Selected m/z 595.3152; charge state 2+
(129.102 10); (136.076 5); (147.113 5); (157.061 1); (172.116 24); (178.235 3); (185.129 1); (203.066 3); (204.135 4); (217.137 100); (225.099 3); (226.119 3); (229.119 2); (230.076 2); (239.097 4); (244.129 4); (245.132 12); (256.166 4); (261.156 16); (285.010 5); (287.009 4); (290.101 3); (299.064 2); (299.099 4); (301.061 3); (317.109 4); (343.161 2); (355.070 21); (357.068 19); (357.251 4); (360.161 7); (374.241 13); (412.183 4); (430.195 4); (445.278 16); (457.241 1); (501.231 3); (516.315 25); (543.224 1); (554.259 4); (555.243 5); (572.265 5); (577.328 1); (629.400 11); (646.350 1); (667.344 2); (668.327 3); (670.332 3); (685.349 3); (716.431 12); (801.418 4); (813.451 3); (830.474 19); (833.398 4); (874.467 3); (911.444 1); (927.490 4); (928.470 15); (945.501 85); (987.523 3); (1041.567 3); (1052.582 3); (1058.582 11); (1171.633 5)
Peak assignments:
y1	147.113
y2	261.156
y3	374.241
y4	445.278
y5	516.315
y6	629.400
y7	716.431
y8	830.474
y9	945.501
y10	1058.582
b2	245.132
b3	360.161
y1-H2O	129.102
y2-NH3	244.129
y8-NH3	813.451
y9-H2O	927.490
y9-NH3	928.470
y10-NH3	1041.567
b5-H2O	543.224
a2	217.137
internal-IA	185.129
internal-ID	229.119
internal-DN	230.076
internal-IAA	256.166
internal-DNS-H2O	299.099
internal-DNS	317.109
internal-IDN	343.161
internal-IDNS	430.195
Matches:
1) MIDNSIAALNK (0.99)
Mods: none; Formula: C50H88N14O17S; Error: -1.2 ppm; Explained intensity: 70%; Bonds covered: 10 of 10; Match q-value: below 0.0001; Stretches of unproven order: none

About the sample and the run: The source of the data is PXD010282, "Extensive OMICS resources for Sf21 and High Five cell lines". Species in the dataset: Spodoptera frugiperda and Trichoplusia ni. Sample conditions: strain: High Five; material: cells; extract: tryptic peptides, high pH reversed-phase prefractionated; method: MaxQuant Andromeda peak list, HCD FTMS. The peptides come from proteins digested with trypsin. Processing: isotope clusters collapsed and converted to charge 1; other peaks left as measured.